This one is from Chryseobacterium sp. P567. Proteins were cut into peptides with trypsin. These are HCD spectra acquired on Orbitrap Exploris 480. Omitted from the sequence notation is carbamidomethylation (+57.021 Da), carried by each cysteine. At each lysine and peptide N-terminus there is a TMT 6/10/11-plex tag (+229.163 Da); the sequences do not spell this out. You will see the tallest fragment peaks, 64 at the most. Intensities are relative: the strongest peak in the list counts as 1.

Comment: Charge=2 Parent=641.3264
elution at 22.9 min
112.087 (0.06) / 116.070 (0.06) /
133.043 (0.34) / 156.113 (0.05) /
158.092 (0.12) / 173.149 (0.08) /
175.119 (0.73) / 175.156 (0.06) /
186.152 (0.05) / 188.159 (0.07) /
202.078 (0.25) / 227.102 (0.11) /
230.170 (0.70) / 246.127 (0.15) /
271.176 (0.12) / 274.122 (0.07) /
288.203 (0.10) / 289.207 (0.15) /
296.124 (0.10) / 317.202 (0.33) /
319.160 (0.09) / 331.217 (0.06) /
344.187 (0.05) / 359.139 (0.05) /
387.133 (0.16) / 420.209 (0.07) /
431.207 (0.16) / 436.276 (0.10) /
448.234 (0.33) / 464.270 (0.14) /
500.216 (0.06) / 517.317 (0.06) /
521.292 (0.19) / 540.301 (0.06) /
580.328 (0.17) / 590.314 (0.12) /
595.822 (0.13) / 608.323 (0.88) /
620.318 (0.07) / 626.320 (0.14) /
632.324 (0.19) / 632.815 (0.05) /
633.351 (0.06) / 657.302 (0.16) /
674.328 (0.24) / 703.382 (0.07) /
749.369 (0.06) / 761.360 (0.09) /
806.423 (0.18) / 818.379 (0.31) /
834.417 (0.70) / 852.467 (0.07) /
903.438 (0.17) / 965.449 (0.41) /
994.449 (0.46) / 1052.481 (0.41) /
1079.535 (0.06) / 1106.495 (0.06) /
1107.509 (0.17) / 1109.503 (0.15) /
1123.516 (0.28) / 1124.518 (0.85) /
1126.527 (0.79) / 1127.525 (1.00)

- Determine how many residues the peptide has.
  It contains 9 residues.

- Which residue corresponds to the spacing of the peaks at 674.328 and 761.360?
  The gap is 87.032, which matches serine (S), residue mass 87.032.

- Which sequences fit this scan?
  SFGSPECIR, probability 0.99

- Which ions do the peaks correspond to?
  imm. R-NH3 112.087; imm. C(cam) 133.043; y1-NH3 158.092; y1 175.119; int(PE) 227.102; tag ion 230.170; int(CI-CO) 246.127; y2-NH3 271.176; int(CI) 274.122; y2 288.203; a1 289.207; b1 317.202; int(PEC) 387.133; y3-NH3 431.207; a2 436.276; y3 448.234; b2 464.270; int(PECI) 500.216; b3 521.292; a4 580.328; b4-H2O 590.314; b4 608.323; precursor-H2O^2+ 632.324; precursor-NH3^2+ 632.815; y5-NH3 657.302; y5 674.328; y6 761.360; a6 806.423; y7 818.379; b6 834.417; y8 965.449; b7 994.449

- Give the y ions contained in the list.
  y1, y2, y3, y5, y6, y7 and y8.

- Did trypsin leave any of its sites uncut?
  The peptide contains none.

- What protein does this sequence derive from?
  Aminotransferase (AOB46_10510, A0A0N0ZWT2, Chryseobacterium indologenes), residues 364 to 372; number of other genes with the same peptide: 4.

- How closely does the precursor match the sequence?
  Calc. m/z 641.3266, error -0.3 ppm.